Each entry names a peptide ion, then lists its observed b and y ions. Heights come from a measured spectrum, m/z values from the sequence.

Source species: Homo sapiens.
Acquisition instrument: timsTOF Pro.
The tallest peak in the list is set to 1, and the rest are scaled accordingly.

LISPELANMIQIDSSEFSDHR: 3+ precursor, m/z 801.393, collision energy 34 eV
312.178 <0.22> <y2+>
439.194 <0.94> <y7++>
482.710 <0.69> <y8++>
514.237 <0.27> <y4+>
540.223 <1.00> <y9++>
540.303 <0.10> <b5+>
653.387 <0.48> <b6+>
660.794 <0.61> <y11++>
661.305 <0.56> <y5+>
782.857 <0.28> <y13++>
839.878 <0.26> <y14++>
875.397 <0.73> <y15++>
931.939 <0.72> <y16++>
964.412 <0.55> <y8+>
1044.986 <0.20> <y18++>
1079.439 <0.19> <y9+>
1088.502 <0.58> <y19++>
1192.523 <0.20> <y10+>
1320.582 <0.66> <y11+>
1433.666 <0.33> <y12+>

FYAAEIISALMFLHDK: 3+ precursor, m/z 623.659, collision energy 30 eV
311.139 <0.33> <b2+>
512.283 <1.00> <y4+>
587.818 <0.33> <y10++>
659.351 <0.33> <y5+>
695.340 <0.24> <b6+>
708.881 <0.42> <y12++>
779.919 <0.44> <y14++>
790.392 <0.44> <y6+>
903.476 <0.21> <y7+>
1061.545 <0.17> <y9+>
1174.629 <0.10> <y10+>

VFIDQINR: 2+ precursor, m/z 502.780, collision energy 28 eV
247.144 <0.69> <b2+>
289.162 <0.32> <y2+>
402.246 <0.48> <y3+>
530.305 <0.60> <y4+>
645.331 <0.42> <y5+>
758.416 <1.00> <y6+>
905.484 <0.71> <y7+>

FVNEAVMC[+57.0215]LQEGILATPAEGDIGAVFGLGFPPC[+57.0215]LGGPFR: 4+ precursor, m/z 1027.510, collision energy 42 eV
452.229 <0.58> <y8++>
490.230 <0.54> <b4+>
500.755 <0.92> <y9++>
561.267 <0.67> <b5+>
574.289 <0.37> <y10++>
659.342 <0.73> <y12++>
660.335 <1.00> <b6+>
761.387 <0.99> <y14++>
791.376 <0.47> <b7+>
874.951 <0.45> <y17++>
903.451 <0.32> <y8+>
951.406 <0.14> <b8+>
1000.503 <0.83> <y9+>
1017.517 <0.35> <y20++>
1064.490 <1.00> <b9+>
1117.557 <0.49> <y22++>
1147.572 <0.72> <y10+>
1166.083 <0.27> <y23++>
1204.593 <0.44> <y11+>
1216.607 <0.33> <y24++>
1321.592 <0.31> <b11+>
1378.613 <0.49> <b12+>
1491.697 <0.27> <b13+>
1521.767 <0.38> <y14+>
1604.781 <0.12> <b14+>

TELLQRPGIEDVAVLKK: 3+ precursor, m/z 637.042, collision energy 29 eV
231.098 <0.52> <b2+>
344.182 <0.67> <b3+>
388.292 <1.00> <y3+>
457.266 <0.24> <b4+>
487.360 <0.45> <y4+>
558.397 <0.56> <y5+>
584.850 <0.68> <y11++>
626.830 <0.42> <b11++>
657.466 <0.62> <y6+>
662.901 <0.62> <y12++>
676.364 <0.21> <b12++>
726.930 <0.78> <y13++>
741.425 <0.29> <b6+>
772.493 <0.46> <y7+>
783.472 <0.27> <y14++>
838.478 <0.10> <b7+>
840.014 <0.71> <y15++>
895.500 <0.42> <b8+>
904.536 <0.18> <y16++>
1071.641 <0.18> <y10+>
1137.626 <0.08> <b10+>

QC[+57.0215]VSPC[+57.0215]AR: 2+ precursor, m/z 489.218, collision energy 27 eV
246.156 <0.08> <y2+>
289.096 <0.03> <b2+>
388.165 <0.10> <b3+>
406.187 <0.16> <y3+>
503.239 <0.86> <y4+>
572.250 <0.11> <b5+>
590.271 <1.00> <y5+>
689.340 <0.30> <y6+>
803.317 <0.02> <b7+>
849.371 <0.13> <y7+>

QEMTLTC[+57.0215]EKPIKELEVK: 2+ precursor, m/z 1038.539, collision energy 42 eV
389.149 <0.13> <b3+>
745.445 <1.00> <y6+>
955.582 <0.15> <y8+>
1331.633 <0.79> <b11+>
1473.798 <0.29> <y12+>
1687.930 <0.68> <y14+>

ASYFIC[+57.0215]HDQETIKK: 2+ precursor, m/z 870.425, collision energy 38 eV
275.208 <0.64> <y2+>
322.140 <0.85> <b3+>
388.292 <0.90> <y3+>
469.208 <0.34> <b4+>
489.340 <0.92> <y4+>
582.292 <0.30> <b5+>
746.441 <0.48> <y6+>
861.468 <0.59> <y7+>
994.409 <0.30> <b8+>
998.527 <1.00> <y8+>
1158.557 <0.51> <y9+>
1251.510 <0.36> <b10+>
1271.641 <0.39> <y10+>
1352.558 <0.69> <b11+>
1465.642 <0.15> <b12+>
1593.737 <0.16> <b13+>

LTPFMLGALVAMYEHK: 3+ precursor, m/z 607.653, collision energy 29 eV
559.787 <1.00> <y10++>
707.318 <0.97> <y5+>
778.355 <0.86> <y6+>
803.910 <0.72> <y14++>
854.433 <0.83> <y15++>
1118.566 <0.71> <y10+>
1231.650 <0.50> <y11+>

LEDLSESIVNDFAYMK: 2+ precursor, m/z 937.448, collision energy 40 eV
278.153 <0.40> <y2+>
358.161 <0.58> <b3+>
441.217 <0.16> <y3+>
471.245 <0.95> <b4+>
687.320 <0.95> <b6+>
774.352 <0.16> <b7+>
887.436 <0.42> <b8+>
987.460 <1.00> <y8+>
1100.547 <0.16> <y9+>
1187.577 <0.81> <y10+>
1316.619 <0.15> <y11+>
1403.651 <0.47> <y12+>

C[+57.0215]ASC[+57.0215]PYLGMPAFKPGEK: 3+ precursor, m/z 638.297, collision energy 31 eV
319.107 <1.00> <b3+>
388.719 <0.32> <y7++>
430.230 <0.36> <y4+>
437.245 <0.49> <y8++>
479.138 <0.44> <b4+>
576.190 <0.34> <b5+>
587.818 <0.62> <y11++>
705.393 <0.49> <y6+>
717.876 <0.86> <y13++>
739.254 <0.46> <b6+>
797.891 <0.43> <y14++>
873.483 <0.35> <y8+>
909.359 <0.13> <b8+>
1040.400 <0.11> <b9+>
1061.545 <0.23> <y10+>
1174.629 <0.46> <y11+>

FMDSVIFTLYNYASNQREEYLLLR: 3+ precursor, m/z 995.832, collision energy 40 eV
394.143 <0.70> <b3+>
481.175 <0.41> <b4+>
546.314 <0.48> <y8++>
580.244 <1.00> <b5+>
677.434 <0.31> <y5+>
693.328 <0.74> <b6+>
710.881 <0.43> <y11++>
827.931 <0.10> <y13++>
840.396 <0.39> <b7+>
884.952 <0.71> <y14++>
966.484 <0.61> <y15++>
1023.026 <0.66> <y16++>
1073.550 <0.66> <y17++>
1147.084 <0.90> <y18++>
1203.626 <0.22> <y19++>
1253.160 <0.33> <y20++>
1296.677 <0.70> <y21++>
1354.190 <0.28> <y22++>
1420.754 <0.47> <y11+>

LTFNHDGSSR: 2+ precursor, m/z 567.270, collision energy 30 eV
262.151 <1.00> <y2+>
349.183 <0.88> <y3+>
406.204 <0.79> <y4+>
521.231 <0.65> <y5+>
658.290 <0.16> <y6+>
772.333 <0.48> <y7+>
919.402 <0.77> <y8+>